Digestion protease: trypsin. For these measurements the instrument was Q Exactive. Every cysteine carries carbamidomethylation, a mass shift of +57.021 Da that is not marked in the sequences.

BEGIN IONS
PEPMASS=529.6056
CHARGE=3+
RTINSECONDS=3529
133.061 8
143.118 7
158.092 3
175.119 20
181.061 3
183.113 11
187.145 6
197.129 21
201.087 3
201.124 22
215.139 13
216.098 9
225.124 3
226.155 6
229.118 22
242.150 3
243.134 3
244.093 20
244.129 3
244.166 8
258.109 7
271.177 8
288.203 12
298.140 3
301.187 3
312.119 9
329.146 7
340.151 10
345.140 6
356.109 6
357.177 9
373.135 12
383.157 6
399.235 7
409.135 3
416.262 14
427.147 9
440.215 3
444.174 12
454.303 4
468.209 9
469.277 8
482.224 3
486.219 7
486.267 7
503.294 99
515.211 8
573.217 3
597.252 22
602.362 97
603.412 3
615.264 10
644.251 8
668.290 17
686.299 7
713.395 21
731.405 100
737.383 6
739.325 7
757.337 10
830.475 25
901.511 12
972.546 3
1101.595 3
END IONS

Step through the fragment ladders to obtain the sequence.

The precursor sits at m/z 529.6056 with charge 3+, so the neutral mass is 1585.795 Da.

From the C-terminus, the y series, with water plus one proton (19.018) as its origin:
y1 175.119: +156.101 = R
y2 288.203: +113.084 = L/I
y3 416.262: +128.059 = Q
y4 503.294: +87.032 = S
y5 602.362: +99.068 = V
y6 731.405: +129.043 = E
y7 830.475: +99.070 = V
y8 901.511: +71.036 = A
y9 972.546: +71.035 = A
y10 1101.595: +129.049 = E
From the last y ion up to MH+: 485.21 = a gap (residues unknown)

b series (read from the N-terminus; start 1.007, a proton):
b2 243.134: +242.127 = a gap that may be E + L/I, or K + N (this step gives no order)
b4 486.219: +243.085 = a gap that may be D + Q, or E + N, or G + W (this step gives no order)
b5 615.264: +129.045 = E
b6 686.299: +71.035 = A
b7 757.337: +71.038 = A

Partial sequence: (242.127 Da)(243.085 Da)EAAVEVSQLR. Read L as L or I.

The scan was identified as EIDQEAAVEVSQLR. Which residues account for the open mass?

The gap of 242.127 is EI, calculated 242.127.
The gap of 243.085 is DQ, calculated 243.086.
Whole peptide: calculated 1585.795 Da, measured 1585.795.

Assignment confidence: secure, 99%
Fragment assignments:
ion	m/z
y1	175.119
y2	288.203
y3	416.262
y4	503.294
y5	602.362
y6	731.405
y7	830.475
y8	901.511
y9	972.546
y10	1101.595
b2	243.134
b4	486.219
b5	615.264
b6	686.299
b7	757.337
y1-17	158.092
y2-17	271.177
y3-17	399.235
y4-17	486.267
y6-18	713.395
b2-18	225.124
b3-18	340.151
b4-18	468.209
b5-18	597.252
b6-18	668.290
b7-18	739.325
a2	215.139
int. EA	201.087
int. ID-28	201.124
int. SQ	216.098
int. ID	229.118
int. QL	242.150
int. DQ	244.093
int. QE	258.109
int. QEA	329.146
int. IDQ	357.177
int. DQE	373.135
int. DQEA	444.174